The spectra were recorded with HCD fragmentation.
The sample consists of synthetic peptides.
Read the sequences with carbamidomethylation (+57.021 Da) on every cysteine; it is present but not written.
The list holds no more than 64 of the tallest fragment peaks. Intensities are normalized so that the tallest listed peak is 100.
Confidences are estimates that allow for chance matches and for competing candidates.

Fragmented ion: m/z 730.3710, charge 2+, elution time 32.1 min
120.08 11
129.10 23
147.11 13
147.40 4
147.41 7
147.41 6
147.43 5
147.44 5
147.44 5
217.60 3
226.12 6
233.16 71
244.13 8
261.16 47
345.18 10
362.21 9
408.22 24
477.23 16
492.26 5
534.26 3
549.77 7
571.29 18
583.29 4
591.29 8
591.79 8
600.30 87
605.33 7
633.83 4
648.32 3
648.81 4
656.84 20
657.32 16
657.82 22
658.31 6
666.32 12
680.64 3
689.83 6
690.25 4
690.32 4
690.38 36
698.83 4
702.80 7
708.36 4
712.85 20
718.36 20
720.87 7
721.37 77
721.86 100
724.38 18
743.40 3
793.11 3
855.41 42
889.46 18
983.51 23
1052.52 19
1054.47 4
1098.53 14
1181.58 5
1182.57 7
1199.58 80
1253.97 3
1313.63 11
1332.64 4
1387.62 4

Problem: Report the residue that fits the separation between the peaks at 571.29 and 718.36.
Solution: For a gap of 147.07, the match is phenylalanine (F), with residue mass 147.07.

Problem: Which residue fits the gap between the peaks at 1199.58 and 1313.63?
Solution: A difference of 114.05 is observed; it matches asparagine (N), residue mass 114.04.

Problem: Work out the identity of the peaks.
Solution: 147.11 y1; 408.22 y3; 571.29 y4; 718.36 y5; 855.41 y6; 983.51 y7; 492.26 y7++; 1098.53 y8; 549.77 y8++; 656.84 y10++; 261.16 b2; 362.21 b3; 477.23 b4; 605.33 b5; 889.46 b7; 1052.52 b8; 1199.58 b9; 600.30 b9++; 1313.63 b10; 657.32 b10++; 129.10 y1-H2O; 244.13 y2-NH3; 724.38 b6-H2O; 1181.58 b9-H2O; 1182.57 b9-NH3; 591.29 b9-H2O++; 591.79 b9-NH3++; 233.16 a2; 721.37 precursor-H2O++; 721.86 precursor-NH3++; 345.18 int(TDK); 120.08 immonium F; 657.82 b10++ iso1

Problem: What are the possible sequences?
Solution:
* FITDKHFYFNK, very high, 99%

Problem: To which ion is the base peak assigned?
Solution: m/z 721.86 is assigned as precursor-NH3++, that is, the whole peptide after loss of ammonia.

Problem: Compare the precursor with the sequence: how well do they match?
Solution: The m/z should be 730.3721 in theory, so the error is -1.5 ppm.

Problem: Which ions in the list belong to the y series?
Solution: y1, y3, y4, y5, y6, y7, y8 and y10.

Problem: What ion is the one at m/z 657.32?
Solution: The ion observed at m/z 657.32 is b10++. It represents the first 10 residues (FITDKHFYFN), charge 2+.